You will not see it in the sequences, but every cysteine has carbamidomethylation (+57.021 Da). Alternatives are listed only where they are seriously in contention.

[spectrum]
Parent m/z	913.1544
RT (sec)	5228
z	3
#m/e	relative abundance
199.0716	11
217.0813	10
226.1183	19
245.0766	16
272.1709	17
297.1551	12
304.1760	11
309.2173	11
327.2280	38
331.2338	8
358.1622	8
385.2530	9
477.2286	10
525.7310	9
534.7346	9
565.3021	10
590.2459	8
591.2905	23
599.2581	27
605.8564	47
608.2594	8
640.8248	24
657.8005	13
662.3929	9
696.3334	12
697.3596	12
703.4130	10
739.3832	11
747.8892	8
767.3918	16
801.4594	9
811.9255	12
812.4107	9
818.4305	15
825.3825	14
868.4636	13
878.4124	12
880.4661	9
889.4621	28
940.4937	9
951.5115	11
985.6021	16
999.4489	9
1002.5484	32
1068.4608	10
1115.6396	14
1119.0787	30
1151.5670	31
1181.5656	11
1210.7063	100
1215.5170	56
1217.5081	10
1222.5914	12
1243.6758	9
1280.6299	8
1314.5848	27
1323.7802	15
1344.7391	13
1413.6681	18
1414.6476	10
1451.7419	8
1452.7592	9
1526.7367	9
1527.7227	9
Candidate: FRPGPPSDQAQVLTQLIADIIENSK - good
Monoisotopic mass: 2736.4446 Da; Precursor mass error: -1.2 ppm; Explained intensity: 25%; Cleavages seen: 11 of 24; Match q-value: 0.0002; Protein: Ribosomal RNA-processing protein 43 (PSYICH_LOCUS6227, A0A9P0G9U8); Protein positions: 93-117; Organism: Psylliodes chrysocephalus; Order not fixed by the main ion series: F1-R2, P3-S7, D8-Q11, D19-I21, E22-K25
Matched peaks: 477.2286 = y4, 818.4305 = y7, 889.4621 = y8, 1002.5484 = y9, 1115.6396 = y10, 1243.6758 = y11, 1344.7391 = y12, 304.1760 = b2, 739.3832 = b7, 1181.5656 = b11, 591.2905 = b11^2, 1280.6299 = b12, 640.8248 = b12^2, 697.3596 = b13^2, 747.8892 = b14^2, 811.9255 = b15^2, 868.4636 = b16^2, 951.5115 = b18-18^2

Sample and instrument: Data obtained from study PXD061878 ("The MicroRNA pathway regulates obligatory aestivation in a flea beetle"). This one is from Psylliodes chrysocephalus. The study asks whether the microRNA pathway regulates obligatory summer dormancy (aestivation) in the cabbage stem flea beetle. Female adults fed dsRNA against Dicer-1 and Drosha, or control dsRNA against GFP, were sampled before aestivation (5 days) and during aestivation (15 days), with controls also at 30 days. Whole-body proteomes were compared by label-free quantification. Sample conditions: material: whole body, adult females (pool of 4). Digestion enzyme: trypsin. MS2 spectra: HCD, acquired on Q Exactive.